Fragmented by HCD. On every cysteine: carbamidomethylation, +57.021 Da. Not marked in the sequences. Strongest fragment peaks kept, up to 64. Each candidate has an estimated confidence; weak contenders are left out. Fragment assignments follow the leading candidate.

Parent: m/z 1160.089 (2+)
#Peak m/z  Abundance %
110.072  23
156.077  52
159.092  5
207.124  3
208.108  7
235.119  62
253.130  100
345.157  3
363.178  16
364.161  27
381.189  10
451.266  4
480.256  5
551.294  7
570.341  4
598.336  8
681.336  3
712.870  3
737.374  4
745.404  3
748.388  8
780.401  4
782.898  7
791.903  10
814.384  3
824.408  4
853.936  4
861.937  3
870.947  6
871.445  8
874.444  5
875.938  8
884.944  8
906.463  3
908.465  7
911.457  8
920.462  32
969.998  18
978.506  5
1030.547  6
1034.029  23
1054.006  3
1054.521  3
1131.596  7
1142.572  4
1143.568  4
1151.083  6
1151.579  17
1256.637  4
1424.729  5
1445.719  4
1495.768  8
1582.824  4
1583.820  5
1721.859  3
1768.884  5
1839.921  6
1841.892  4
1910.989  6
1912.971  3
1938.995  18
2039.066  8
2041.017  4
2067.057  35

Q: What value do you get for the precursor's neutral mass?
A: 2318.163 Da, which is the difference m/z − 1.00728 multiplied by 2.

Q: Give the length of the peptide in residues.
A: 20 residues in total.

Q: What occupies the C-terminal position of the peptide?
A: Histidine, symbol H.

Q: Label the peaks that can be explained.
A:
156.077  y1
253.130  y2
381.189  y3
480.256  y4
551.294  y5
737.374  y6
824.408  y7
1445.719  y13
1054.006  y18(2+)
451.266  b4
598.336  b5
745.404  b6
874.444  b7
1030.547  b8
1256.637  b10
1424.729  b12
712.870  b12(2+)
1495.768  b13
748.388  b13(2+)
791.903  b14(2+)
1768.884  b15
884.944  b15(2+)
1839.921  b16
920.462  b16(2+)
1938.995  b17
969.998  b17(2+)
2067.057  b18
1034.029  b18(2+)
235.119  y2-18
363.178  y3-18
364.161  y3-17
1143.568  y11-17
1142.572  b9-17
782.898  b14-18(2+)
875.938  b15-18(2+)
911.457  b16-18(2+)
570.341  a5
1910.989  a17
1151.083  precursor-18(2+)
1151.579  precursor-17(2+)
345.157  ASW internal
110.072  immonium H
159.092  immonium W

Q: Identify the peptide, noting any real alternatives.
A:
#1 VLTHFFEREPPAASWAVQPH, probability 99%

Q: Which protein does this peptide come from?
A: Xaa-Arg dipeptidase (PM20D2, Q8IYS1), residues 61 to 80.

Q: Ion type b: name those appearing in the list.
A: b4, b5, b6, b7, b8, b10, b12, b13, b14, b15, b16, b17 and b18.